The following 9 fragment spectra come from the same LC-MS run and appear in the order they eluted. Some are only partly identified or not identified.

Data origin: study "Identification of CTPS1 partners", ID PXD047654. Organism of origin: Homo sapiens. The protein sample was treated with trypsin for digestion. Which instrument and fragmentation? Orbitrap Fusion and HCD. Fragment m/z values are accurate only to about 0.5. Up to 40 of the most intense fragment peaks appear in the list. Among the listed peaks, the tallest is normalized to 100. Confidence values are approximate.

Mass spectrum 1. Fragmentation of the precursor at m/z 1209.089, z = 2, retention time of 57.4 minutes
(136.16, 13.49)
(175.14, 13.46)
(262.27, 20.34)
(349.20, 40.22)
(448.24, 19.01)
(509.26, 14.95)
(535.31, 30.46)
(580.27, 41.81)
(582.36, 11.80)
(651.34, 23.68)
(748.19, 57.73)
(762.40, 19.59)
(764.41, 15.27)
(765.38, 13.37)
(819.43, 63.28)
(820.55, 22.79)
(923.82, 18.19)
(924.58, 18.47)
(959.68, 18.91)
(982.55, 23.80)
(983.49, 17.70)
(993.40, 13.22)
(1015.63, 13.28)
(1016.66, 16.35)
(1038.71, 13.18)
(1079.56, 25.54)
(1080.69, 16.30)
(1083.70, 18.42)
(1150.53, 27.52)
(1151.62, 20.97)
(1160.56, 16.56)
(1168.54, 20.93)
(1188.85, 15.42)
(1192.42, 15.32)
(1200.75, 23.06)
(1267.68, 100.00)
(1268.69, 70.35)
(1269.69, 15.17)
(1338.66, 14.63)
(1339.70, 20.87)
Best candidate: ISSVLAGGSC[+47.9847]RAPSTYGGGLSVSSR
Estimated confidence: 0.75
Peak labels:
* 136.16 = imm(Y)
* 175.14 = y1
* 262.27 = y2
* 349.20 = y3
* 448.24 = y4
* 535.31 = y5
* 748.19 = y15 2+
* 762.40 = y8
* 819.43 = y9
* 820.55 = y9 iso1
* 959.68 = y20 2+
* 982.55 = y10
* 983.49 = y10 iso1
* 1079.56 = b11
* 1080.69 = b11 iso1
* 1083.70 = y11
* 1150.53 = b12
* 1151.62 = b12 iso1
* 1267.68 = y13
* 1268.69 = y13 iso1
* 1338.66 = y14

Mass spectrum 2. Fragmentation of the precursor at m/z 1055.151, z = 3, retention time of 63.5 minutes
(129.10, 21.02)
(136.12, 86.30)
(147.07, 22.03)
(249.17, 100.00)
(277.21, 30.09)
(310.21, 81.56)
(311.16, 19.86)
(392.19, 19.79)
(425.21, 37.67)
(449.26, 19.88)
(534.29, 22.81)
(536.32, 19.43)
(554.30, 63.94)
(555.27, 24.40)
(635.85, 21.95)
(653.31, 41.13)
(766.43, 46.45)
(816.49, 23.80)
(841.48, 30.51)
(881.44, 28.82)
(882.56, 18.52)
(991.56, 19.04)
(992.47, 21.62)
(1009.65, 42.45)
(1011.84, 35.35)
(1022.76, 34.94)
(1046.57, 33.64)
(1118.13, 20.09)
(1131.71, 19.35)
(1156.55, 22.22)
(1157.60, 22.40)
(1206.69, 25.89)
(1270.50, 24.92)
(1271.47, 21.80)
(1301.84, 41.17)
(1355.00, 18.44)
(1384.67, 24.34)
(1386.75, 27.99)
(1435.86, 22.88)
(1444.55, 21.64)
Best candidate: YLDGLTAERTSQN[+0.9840]SELNNM[+15.9949]QDLVEDYK
Estimated confidence: 0.45
Alternative assignments: YLDGLTAERTSQ[+0.9840]NSELNNM[+15.9949]QDLVEDYK (0.30); YLDGLTAER[+0.9840]TSQNSELNNM[+15.9949]QDLVEDYK (0.05); YLDGLTAERTSQNSELN[+0.9840]NM[+15.9949]QDLVEDYK (0.05)
Source protein: Keratin, type II cytoskeletal 2 epidermal (KRT2, P35908); Location: 239-265
Peak labels under the best match:
* 129.10 = y1-H2O
* 136.12 = imm(Y)
* 147.07 = y1
* 249.17 = a2
* 277.21 = b2
* 310.21 = y2
* 392.19 = b3
* 425.21 = y3
* 449.26 = b4
* 534.29 = a5
* 536.32 = y4-H2O
* 554.30 = y4
* 555.27 = y4 iso1
* 635.85 = y10 2+
* 653.31 = y5
* 766.43 = y6
* 881.44 = y7
* 882.56 = y7 iso1
* 991.56 = a9 or y8-H2O
* 992.47 = y8-NH3
* 1009.65 = y8
* 1022.76 = y17 2+
* 1156.55 = y9
* 1206.69 = y20-H2O 2+
* 1270.50 = y10
* 1271.47 = y10 iso1
* 1301.84 = y22 2+
* 1384.67 = y11
* 1386.75 = y24 2+
* 1444.55 = y25 2+

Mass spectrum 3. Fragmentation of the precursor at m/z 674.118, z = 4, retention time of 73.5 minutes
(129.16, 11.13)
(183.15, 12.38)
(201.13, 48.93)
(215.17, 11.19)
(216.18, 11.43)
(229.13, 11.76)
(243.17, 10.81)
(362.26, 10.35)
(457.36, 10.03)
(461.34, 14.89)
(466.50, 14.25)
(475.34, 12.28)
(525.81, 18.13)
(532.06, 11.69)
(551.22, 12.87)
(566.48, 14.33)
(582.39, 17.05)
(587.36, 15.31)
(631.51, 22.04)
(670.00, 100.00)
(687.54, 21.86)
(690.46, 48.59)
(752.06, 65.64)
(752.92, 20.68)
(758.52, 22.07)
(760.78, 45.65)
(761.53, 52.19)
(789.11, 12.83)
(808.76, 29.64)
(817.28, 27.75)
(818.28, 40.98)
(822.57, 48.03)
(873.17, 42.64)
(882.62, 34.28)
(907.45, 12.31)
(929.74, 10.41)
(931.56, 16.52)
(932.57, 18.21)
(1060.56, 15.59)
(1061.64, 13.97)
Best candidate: EVTQLRHGVQ[+0.9840]ELEIELQSQLSKK
Estimated confidence: 0.60
Alternative assignments: EVTQ[+0.9840]LRHGVQELEIELQSQLSKK (0.25)
Source protein: Keratin, type I cytoskeletal 9 (KRT9, P35527); Location: 369-391
Peak labels under the best match:
* 201.13 = a2
* 229.13 = b2
* 362.26 = y3
* 461.34 = b8 2+
* 466.50 = y8 2+
* 475.34 = y4
* 587.36 = y10 2+
* 670.00 = precursor-H2O 4+
* 687.54 = b12-H2O 2+
* 690.46 = y6
* 752.06 = b13-H2O 2+
* 760.78 = b13 2+
* 789.11 = y20 3+
* 808.76 = b14-H2O 2+ or b14-NH3 2+
* 817.28 = b14 2+
* 818.28 = y7
* 822.57 = y21 3+
* 873.17 = b15-H2O 2+
* 929.74 = b16-H2O 2+
* 931.56 = y8
* 1060.56 = y9

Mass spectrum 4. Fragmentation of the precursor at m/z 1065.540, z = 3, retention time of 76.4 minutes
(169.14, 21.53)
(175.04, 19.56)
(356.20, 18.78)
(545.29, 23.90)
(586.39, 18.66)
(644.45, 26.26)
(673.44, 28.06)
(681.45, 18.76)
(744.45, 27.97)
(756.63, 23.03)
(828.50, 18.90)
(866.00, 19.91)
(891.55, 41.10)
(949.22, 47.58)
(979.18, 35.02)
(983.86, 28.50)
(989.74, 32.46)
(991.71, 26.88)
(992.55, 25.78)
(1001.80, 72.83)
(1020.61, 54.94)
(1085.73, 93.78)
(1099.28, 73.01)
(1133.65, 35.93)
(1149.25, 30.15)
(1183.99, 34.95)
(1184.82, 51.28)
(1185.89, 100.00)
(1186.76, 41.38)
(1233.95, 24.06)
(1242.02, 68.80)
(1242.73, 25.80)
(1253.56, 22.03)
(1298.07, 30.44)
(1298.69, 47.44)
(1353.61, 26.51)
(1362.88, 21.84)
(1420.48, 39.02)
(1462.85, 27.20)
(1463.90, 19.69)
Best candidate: LNQDQLDAVSKYQEVTNN[+0.9840]LEFAKELQR
Estimated confidence: 0.40
Alternative assignments: LNQDQLDAVSKYQ[+0.9840]EVTNNLEFAKELQR (0.30); LNQDQ[+0.9840]LDAVSKYQEVTNNLEFAKELQR (0.15); LNQDQLDAVSKYQEVTN[+0.9840]NLEFAKELQR (0.05)
Source protein: Caprin-1 (CAPRIN1, Q14444); Location: 88-114
Peak labels under the best match:
* 175.04 = y1
* 356.20 = b3
* 545.29 = y4
* 673.44 = y5
* 744.45 = y6
* 828.50 = y21 3+
* 891.55 = y7
* 1020.61 = y8
* 1133.65 = y9
* 1149.25 = y19 2+
* 1184.82 = y20 2+
* 1242.02 = y21 2+
* 1298.69 = y22 2+
* 1362.88 = y23 2+ or y11
* 1420.48 = y24 2+

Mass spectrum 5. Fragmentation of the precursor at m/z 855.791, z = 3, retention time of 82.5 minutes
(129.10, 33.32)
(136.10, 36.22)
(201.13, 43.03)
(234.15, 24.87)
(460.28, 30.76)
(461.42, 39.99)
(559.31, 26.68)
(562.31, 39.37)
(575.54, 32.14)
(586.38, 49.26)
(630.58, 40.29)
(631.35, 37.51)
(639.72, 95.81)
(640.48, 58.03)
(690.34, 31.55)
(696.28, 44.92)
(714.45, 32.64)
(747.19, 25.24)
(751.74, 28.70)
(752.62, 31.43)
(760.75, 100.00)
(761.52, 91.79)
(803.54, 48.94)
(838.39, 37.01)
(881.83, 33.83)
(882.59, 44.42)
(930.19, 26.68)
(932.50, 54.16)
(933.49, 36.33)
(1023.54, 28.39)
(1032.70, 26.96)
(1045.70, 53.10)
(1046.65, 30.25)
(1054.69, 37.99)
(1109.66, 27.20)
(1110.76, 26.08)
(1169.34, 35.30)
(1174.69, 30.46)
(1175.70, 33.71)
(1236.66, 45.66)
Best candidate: EVTQLRHGVQ[+0.9840]ELEIELQSQLSK
Estimated confidence: 0.80
Alternative assignments: EVTQ[+0.9840]LRHGVQELEIELQSQLSK (0.15)
Source protein: Keratin, type I cytoskeletal 9 (KRT9, P35527); Location: 369-390
Peak labels under the best match:
* 129.10 = y1-H2O
* 201.13 = a2
* 234.15 = y2
* 461.42 = b8 2+
* 562.31 = y5
* 575.54 = b10 2+
* 639.72 = b11 2+
* 690.34 = y6
* 696.28 = b12 2+
* 751.74 = b13-H2O 2+
* 760.75 = b13 2+
* 803.54 = y7
* 881.83 = b15 2+
* 932.50 = y8
* 933.49 = y8 iso1
* 1045.70 = y9
* 1046.65 = y9 iso1
* 1054.69 = y18 2+
* 1109.66 = y19-H2O 2+
* 1169.34 = y20 2+
* 1174.69 = y10

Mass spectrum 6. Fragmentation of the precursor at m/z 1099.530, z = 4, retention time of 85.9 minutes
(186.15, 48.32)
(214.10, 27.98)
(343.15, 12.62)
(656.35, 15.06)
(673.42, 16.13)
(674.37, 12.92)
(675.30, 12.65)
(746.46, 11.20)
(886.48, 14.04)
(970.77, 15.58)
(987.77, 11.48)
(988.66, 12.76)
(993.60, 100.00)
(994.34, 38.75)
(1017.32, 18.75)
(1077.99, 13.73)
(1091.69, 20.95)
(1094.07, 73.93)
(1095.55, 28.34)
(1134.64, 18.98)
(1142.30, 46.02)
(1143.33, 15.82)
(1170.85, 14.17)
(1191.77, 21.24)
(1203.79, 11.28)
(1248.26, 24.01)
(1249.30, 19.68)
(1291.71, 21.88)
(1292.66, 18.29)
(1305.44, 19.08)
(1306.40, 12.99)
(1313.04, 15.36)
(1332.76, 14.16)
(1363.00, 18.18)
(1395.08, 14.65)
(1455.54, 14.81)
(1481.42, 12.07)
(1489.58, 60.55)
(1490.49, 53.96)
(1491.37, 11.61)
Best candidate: NVSTGDVNVEM[+15.9949]NAAPGVDLTQLLNNM[+31.9898]RSQYEQLAEQNRK
Estimated confidence: 0.30
Peak labels:
* 186.15 = a2
* 214.10 = b2
* 656.35 = y5-H2O or b7-NH3
* 673.42 = b7
* 886.48 = b9
* 993.60 = y25 3+
* 1170.85 = y30 3+
* 1203.79 = y31 3+
* 1305.44 = y21 2+
* 1313.04 = y34 3+
* 1363.00 = y22 2+
* 1395.08 = y37 3+
* 1489.58 = y25 2+

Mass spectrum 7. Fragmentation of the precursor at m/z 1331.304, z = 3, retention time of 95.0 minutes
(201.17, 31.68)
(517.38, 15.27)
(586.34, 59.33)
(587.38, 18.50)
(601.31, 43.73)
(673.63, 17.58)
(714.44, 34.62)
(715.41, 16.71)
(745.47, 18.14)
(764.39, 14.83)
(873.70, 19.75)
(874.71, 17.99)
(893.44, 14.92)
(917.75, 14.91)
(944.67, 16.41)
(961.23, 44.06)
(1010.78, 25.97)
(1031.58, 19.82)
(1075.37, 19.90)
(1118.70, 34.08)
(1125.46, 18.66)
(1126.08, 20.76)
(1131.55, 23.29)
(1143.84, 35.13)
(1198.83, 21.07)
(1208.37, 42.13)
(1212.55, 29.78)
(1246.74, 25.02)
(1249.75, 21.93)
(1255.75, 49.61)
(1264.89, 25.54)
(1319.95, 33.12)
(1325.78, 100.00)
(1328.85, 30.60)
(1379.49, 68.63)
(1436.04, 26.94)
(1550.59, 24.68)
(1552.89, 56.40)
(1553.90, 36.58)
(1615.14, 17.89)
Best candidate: DIENQ[+0.9840]YETQITQIEHEVSSSGQEVQSSAKEVTQLR
Estimated confidence: 0.50
Alternative assignments: DIEN[+0.9840]QYETQITQIEHEVSSSGQEVQSSAKEVTQLR (0.45)
Source protein: Keratin, type I cytoskeletal 9 (KRT9, P35527); Location: 340-374
Peak labels under the best match:
* 201.17 = a2
* 517.38 = y4
* 601.31 = b5
* 673.63 = y12 2+
* 745.47 = y6
* 764.39 = b6
* 873.70 = y7
* 893.44 = b7
* 917.75 = y17 2+
* 944.67 = y8
* 961.23 = y18 2+
* 1010.78 = y19 2+
* 1031.58 = y9
* 1075.37 = y20 2+
* 1118.70 = y10
* 1125.46 = y30-H2O 3+
* 1131.55 = y30 3+
* 1143.84 = y21 2+
* 1208.37 = y22 2+
* 1212.55 = y32 3+
* 1246.74 = y11
* 1255.75 = y33 3+ or y23-H2O 2+
* 1264.89 = y23 2+
* 1325.78 = precursor-H2O 3+
* 1328.85 = y24 2+
* 1379.49 = y25 2+
* 1436.04 = y26 2+
* 1550.59 = y28 2+
* 1615.14 = y29 2+

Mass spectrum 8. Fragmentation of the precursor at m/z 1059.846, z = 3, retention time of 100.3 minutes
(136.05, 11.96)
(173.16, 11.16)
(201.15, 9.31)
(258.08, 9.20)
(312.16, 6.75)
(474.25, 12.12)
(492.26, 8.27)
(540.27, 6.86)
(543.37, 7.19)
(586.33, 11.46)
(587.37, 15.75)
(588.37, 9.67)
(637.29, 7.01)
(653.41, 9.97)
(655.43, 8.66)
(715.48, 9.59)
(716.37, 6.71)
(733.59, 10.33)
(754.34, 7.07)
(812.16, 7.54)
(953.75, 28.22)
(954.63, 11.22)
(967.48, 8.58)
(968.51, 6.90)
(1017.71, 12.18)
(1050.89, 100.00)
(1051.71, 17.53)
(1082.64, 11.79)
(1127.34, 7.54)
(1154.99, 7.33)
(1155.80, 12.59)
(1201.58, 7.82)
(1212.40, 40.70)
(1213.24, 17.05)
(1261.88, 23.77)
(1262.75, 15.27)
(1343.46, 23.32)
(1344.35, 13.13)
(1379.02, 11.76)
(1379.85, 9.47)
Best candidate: SLGYAYVNFQ[+0.9840]QPADAERALDTMNFDVIK
Estimated confidence: 0.25
Alternative assignments: SLGYAYVN[+0.9840]FQQPADAERALDTMNFDVIK (0.20); SLGYAYVNFQQ[+0.9840]PADAERALDTMNFDVIK (0.15); SLGYAYVNFQQPADAERALDTMN[+0.9840]FDVIK (0.10)
Peak labels under the best match:
* 136.05 = imm(Y)
* 173.16 = a2
* 201.15 = b2
* 258.08 = b3
* 474.25 = y4
* 492.26 = b5
* 637.29 = b6-H2O
* 655.43 = b6
* 754.34 = b7
* 812.16 = y14 2+
* 953.75 = y17 2+
* 967.48 = y8
* 1017.71 = y18 2+
* 1082.64 = y9
* 1127.34 = b10-NH3
* 1155.80 = y20 2+
* 1212.40 = y21 2+
* 1343.46 = y23 2+ or b24-H2O 2+
* 1379.02 = y24 2+

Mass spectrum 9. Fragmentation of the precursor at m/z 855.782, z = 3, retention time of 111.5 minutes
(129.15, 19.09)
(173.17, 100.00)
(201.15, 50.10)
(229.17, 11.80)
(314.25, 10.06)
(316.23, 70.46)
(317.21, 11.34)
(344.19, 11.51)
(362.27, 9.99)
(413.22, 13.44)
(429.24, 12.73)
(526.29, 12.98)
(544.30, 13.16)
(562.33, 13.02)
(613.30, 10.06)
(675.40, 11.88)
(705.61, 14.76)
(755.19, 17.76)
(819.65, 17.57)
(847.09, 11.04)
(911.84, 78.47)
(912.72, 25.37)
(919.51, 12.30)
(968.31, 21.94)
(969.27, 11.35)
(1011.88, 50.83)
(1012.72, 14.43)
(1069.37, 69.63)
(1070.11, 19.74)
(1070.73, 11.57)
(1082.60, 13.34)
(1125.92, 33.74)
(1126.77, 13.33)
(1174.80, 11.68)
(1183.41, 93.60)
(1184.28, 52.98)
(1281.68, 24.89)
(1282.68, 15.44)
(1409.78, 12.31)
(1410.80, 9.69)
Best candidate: SLDLDSIIAEVKAQYEDIAQ[+0.9840]KSK
Estimated confidence: 0.95
Modified residues: deamidation on Q20; Molecular formula: C112H185N27O41; Monoisotopic mass: 2564.3221 Da; Source protein: Keratin, type II cytoskeletal 1 (KRT1, P04264); Location: 344-366; Residues whose order the peaks leave open: S1-L2, I8-A9, A13-Q14, E16-D17, A19-Q20, K21-K23
Peak labels:
* 129.15 = y1-H2O
* 173.17 = a2
* 201.15 = b2
* 316.23 = b3
* 344.19 = y3-H2O
* 362.27 = y3
* 429.24 = b4
* 526.29 = b5-H2O
* 544.30 = b5
* 562.33 = y5
* 613.30 = b6-H2O
* 675.40 = y6
* 705.61 = y12 2+
* 755.19 = y13 2+
* 819.65 = y14 2+
* 911.84 = y16 2+
* 919.51 = y8
* 968.31 = y17 2+
* 1011.88 = y18 2+
* 1069.37 = y19 2+
* 1082.60 = y9
* 1125.92 = y20 2+
* 1183.41 = y21 2+
* 1281.68 = y11
* 1282.68 = y11 iso1
* 1409.78 = y12
* 1410.80 = y12 iso1